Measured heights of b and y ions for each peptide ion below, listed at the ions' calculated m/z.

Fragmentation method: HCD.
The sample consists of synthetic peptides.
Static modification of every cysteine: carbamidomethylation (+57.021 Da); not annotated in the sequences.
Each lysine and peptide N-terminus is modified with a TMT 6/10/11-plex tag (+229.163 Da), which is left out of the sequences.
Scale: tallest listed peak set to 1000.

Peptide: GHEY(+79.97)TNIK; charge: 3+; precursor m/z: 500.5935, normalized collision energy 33
(1011.413 50) <b6>
(796.323 60) <b4>
(704.450 220) <y4>
(603.403 260) <y3>
(553.293 270) <b3>
(506.210 620) <b6(2+)>
(489.360 530) <y2>
(449.189 360) <b5(2+)>
(424.251 500) <b2>
(398.665 910) <b4(2+)>
(376.276 1000) <y1>
(287.192 60) <b1>
(277.150 300) <b3(2+)>
(212.629 90) <b2(2+)>

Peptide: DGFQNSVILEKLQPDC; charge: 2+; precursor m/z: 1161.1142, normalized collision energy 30
(1977.031 71) <y15>
(1344.740 36) <y9>
(1332.700 36) <b10>
(1231.655 71) <y8>
(1203.657 36) <b9>
(1118.571 36) <y7>
(1090.573 107) <b8>
(1072.094 428) <b15(2+)>
(989.529 71) <y6>
(977.489 71) <b7>
(966.054 1000) <b13(2+)>
(902.024 250) <b12(2+)>
(878.421 36) <b6>
(845.482 179) <b11(2+)>
(791.389 71) <b5>
(677.346 36) <b4>
(391.128 143) <y3>
(345.197 821) <b1>

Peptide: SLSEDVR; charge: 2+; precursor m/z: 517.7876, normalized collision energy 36
(860.456 30) <b6>
(761.388 750) <b5>
(718.373 20) <y6>
(646.361 70) <b4>
(430.286 50) <b2>
(389.214 20) <y3>
(317.202 60) <b1>
(274.187 1000) <y2>
(175.119 160) <y1>

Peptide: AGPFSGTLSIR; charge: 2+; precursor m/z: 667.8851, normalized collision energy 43
(1047.567 70) <b9>
(1034.563 190) <y10>
(977.541 90) <y9>
(960.535 90) <b8>
(880.489 50) <y8>
(847.451 290) <b7>
(746.403 280) <b6>
(733.420 130) <y7>
(689.382 170) <b5>
(646.388 120) <y6>
(602.350 300) <b4>
(589.367 40) <y5>
(488.319 90) <y4>
(455.282 40) <b3>
(375.235 130) <y3>
(358.229 480) <b2>
(301.207 560) <b1>
(288.203 130) <y2>
(175.119 1000) <y1>

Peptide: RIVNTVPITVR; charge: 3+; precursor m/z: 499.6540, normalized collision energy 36
(505.321 160) <b7(2+)>
(499.355 30) <b2>
(488.319 290) <y4>
(456.795 360) <b6(2+)>
(407.261 580) <b5(2+)>
(386.271 150) <b1>
(375.235 290) <y3>
(356.737 340) <b4(2+)>
(299.716 60) <b3(2+)>
(293.190 70) <y5(2+)>
(274.187 100) <y2>
(250.181 50) <b2(2+)>
(193.639 350) <b1(2+)>
(175.119 1000) <y1>

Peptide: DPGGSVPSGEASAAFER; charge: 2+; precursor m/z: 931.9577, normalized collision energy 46
(1121.522 50) <y11>
(1024.469 20) <y10>
(937.437 20) <y9>
(751.373 70) <y7>
(742.393 110) <b6>
(680.336 20) <y6>
(643.325 210) <b5>
(593.304 30) <y5>
(556.293 80) <b4>
(522.267 40) <y4>
(499.271 40) <b3>
(451.230 30) <y3>
(442.250 20) <b2>
(345.197 1000) <b1>
(304.162 50) <y2>
(175.119 430) <y1>

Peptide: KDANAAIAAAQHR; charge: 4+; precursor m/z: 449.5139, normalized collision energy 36
(1029.609 20) <b6>
(766.432 50) <y7>
(653.348 290) <y6>
(642.887 10) <b9(2+)>
(607.369 90) <b8(2+)>
(582.311 230) <y5>
(571.850 190) <b7(2+)>
(515.308 1000) <b6(2+)>
(511.274 190) <y4>
(479.790 840) <b5(2+)>
(444.271 540) <b4(2+)>
(440.236 80) <y3>
(387.250 70) <b3(2+)>
(351.731 90) <b2(2+)>
(327.178 30) <y6(2+)>
(312.178 60) <y2>
(291.659 40) <y5(2+)>
(256.140 30) <y4(2+)>
(175.119 90) <y1>

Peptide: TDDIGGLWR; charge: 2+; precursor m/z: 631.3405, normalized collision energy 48
(931.463 30) <y8>
(901.483 30) <b7>
(816.436 140) <y7>
(788.399 460) <b6>
(731.377 220) <b5>
(701.409 490) <y6>
(674.356 110) <b4>
(588.325 80) <y5>
(561.272 1000) <b3>
(531.304 40) <y4>
(474.282 30) <y3>
(446.245 380) <b2>
(361.198 120) <y2>
(331.218 130) <b1>
(175.119 790) <y1>

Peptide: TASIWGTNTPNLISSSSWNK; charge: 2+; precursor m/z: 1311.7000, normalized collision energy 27
(1461.790 500) <y11>
(1161.610 500) <b9>
(1024.526 1000) <y7>
(788.450 1000) <b5>
(602.371 1000) <b4>

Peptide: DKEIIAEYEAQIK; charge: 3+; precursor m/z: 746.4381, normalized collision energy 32
(1620.889 10) <b10>
(1549.851 20) <b9>
(1420.809 10) <b8>
(1293.725 30) <y9>
(1257.745 50) <b7>
(1180.641 90) <y8>
(1128.703 30) <b6>
(1109.604 60) <y7>
(1057.666 40) <b5>
(980.561 120) <y6>
(947.059 30) <y12(2+)>
(944.582 40) <b4>
(931.519 40) <b12(2+)>
(874.977 160) <b11(2+)>
(831.498 30) <b3>
(817.498 190) <y5>
(810.948 250) <b10(2+)>
(775.429 530) <b9(2+)>
(710.908 380) <b8(2+)>
(688.456 420) <y4>
(629.376 1000) <b7(2+)>
(617.418 290) <y3>
(564.855 500) <b6(2+)>
(529.337 600) <b5(2+)>
(490.784 10) <y6(2+)>
(489.360 450) <y2>
(472.794 510) <b4(2+)>
(416.252 370) <b3(2+)>
(376.276 600) <y1>
(351.731 30) <b2(2+)>
(345.197 80) <b1>
(309.213 10) <y3(2+)>

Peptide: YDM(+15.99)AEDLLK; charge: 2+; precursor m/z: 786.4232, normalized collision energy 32
(1196.571 160) <b8>
(1179.613 80) <y8>
(1083.487 140) <b7>
(1064.586 100) <y7>
(970.403 330) <b6>
(917.551 260) <y6>
(855.376 90) <b5>
(846.513 160) <y5>
(726.333 60) <b4>
(717.471 270) <y4>
(655.296 70) <b3>
(602.444 900) <y3>
(508.260 1000) <b2>
(489.360 370) <y2>
(393.234 330) <b1>
(376.276 910) <y1>

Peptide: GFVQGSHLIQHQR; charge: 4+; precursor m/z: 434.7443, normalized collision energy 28
(805.441 34) <b6>
(794.463 241) <y6>
(718.409 57) <b5>
(681.379 402) <y5>
(661.387 46) <b4>
(648.867 46) <b10(2+)>
(602.321 264) <y10(2+)>
(568.295 333) <y4>
(538.291 1000) <y9(2+)>
(533.328 919) <b3>
(528.295 149) <b8(2+)>
(521.286 46) <b12(3+)>
(509.781 149) <y8(2+)>
(471.753 138) <b7(2+)>
(466.265 391) <y7(2+)>
(440.236 379) <y3>
(397.735 92) <y6(2+)>
(359.197 92) <y9(3+)>
(341.193 46) <y5(2+)>
(340.190 57) <y8(3+)>
(311.179 138) <y7(3+)>
(303.178 230) <y2>
(287.192 195) <b1>
(220.622 80) <y3(2+)>
(175.119 115) <y1>

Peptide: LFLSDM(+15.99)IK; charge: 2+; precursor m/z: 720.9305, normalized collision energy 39
(1098.607 30) <y7>
(1065.585 10) <b7>
(952.501 30) <b6>
(951.538 30) <y6>
(838.454 50) <y5>
(805.466 430) <b5>
(751.422 20) <y4>
(690.439 100) <b4>
(636.395 90) <y3>
(603.407 280) <b3>
(490.323 610) <b2>
(489.360 160) <y2>
(376.276 640) <y1>
(343.254 1000) <b1>